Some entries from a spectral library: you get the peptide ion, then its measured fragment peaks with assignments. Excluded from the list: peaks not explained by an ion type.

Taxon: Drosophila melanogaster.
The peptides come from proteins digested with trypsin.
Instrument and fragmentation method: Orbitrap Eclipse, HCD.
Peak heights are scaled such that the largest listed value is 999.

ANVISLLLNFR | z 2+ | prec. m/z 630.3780
```
[120.081, 402] <imm F>
[173.128, 78] <IS-CO internal>
[175.119, 244] <y1+>
[186.087, 752] <b2+>
[199.180, 93] <LL-CO internal>
[201.123, 99] <IS internal>
[227.175, 110] <LL internal>
[285.156, 334] <b3+>
[436.228, 93] <y3+>
[549.314, 201] <y4+>
[662.396, 279] <y5+>
[775.480, 218] <y6+>
[862.513, 999] <y7+>
[975.596, 670] <y8+>
[1074.672, 85] <y9+>
```
Estimated confidence: 99%

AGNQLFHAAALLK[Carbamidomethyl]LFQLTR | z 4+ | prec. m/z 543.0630
```
[175.119, 175] <y1+>
[186.123, 367] <y3-H2O++>
[226.083, 126] <b3-NH3+>
[243.108, 159] <b3+>
[261.157, 162] <LF internal>
[285.134, 178] <FH internal>
[300.131, 129] <GNQ internal>
[327.202, 156] <AAAL internal>
[389.252, 161] <y3+>
[481.793, 218] <y7++>
[513.643, 253] <y13+++>
[517.309, 396] <y4+>
[538.334, 249] <y8++>
[630.395, 220] <y10++>
[664.377, 985] <y5+>
[665.913, 204] <y11++>
[700.067, 166] <y18+++>
[700.402, 254] <y18+++ iso1>
[701.430, 381] <y12++>
[769.960, 181] <y13++>
[770.461, 283] <y13++ iso1>
[777.460, 999] <y6+>
[843.494, 266] <y14++>
[962.577, 458] <y7+>
[1075.658, 265] <y8+>
```
Estimated confidence: 90%